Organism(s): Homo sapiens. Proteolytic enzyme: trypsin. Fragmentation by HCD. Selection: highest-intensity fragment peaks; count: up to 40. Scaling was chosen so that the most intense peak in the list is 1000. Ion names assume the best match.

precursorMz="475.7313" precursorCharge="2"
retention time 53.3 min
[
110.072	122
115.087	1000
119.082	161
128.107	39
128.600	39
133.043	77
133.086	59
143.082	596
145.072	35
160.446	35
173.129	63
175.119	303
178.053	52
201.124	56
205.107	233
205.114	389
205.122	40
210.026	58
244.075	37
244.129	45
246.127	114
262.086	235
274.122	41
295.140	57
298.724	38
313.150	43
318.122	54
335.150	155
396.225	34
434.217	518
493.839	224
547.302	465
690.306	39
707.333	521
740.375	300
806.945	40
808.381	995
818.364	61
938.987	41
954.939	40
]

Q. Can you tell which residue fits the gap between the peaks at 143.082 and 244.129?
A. The residue mass of threonine (T) is 101.048, which matches the gap of 101.047.

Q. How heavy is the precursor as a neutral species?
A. That works out to 949.448 Da: (m/z − 1.00728) × 2.

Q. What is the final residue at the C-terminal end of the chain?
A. Arginine, written R.

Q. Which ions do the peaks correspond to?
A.
115.087 a1
133.043 immonium C(cam)
143.082 b1
175.119 y1
244.075 int(TC(cam)-H2O)
244.129 b2
246.127 int(C(cam)L-CO)
262.086 int(TC(cam))
274.122 int(C(cam)L)
318.122 y2-NH3
335.150 y2
434.217 y3
547.302 y4
690.306 y5-NH3
707.333 y5
808.381 y6

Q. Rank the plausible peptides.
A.
- (carb)-VTC(cam)LVC(cam)R [secure]

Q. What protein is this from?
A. Bromodomain adjacent to zinc finger domain protein 2A (BAZ2A, Q9UIF9), residues 1677 to 1683.

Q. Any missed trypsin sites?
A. No site was missed.

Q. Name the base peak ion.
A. m/z 115.087 = a1; the first residue (V), charge 1+, minus CO.

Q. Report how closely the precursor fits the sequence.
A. The calculated value is m/z 475.7310, and the resulting error is +0.7 ppm.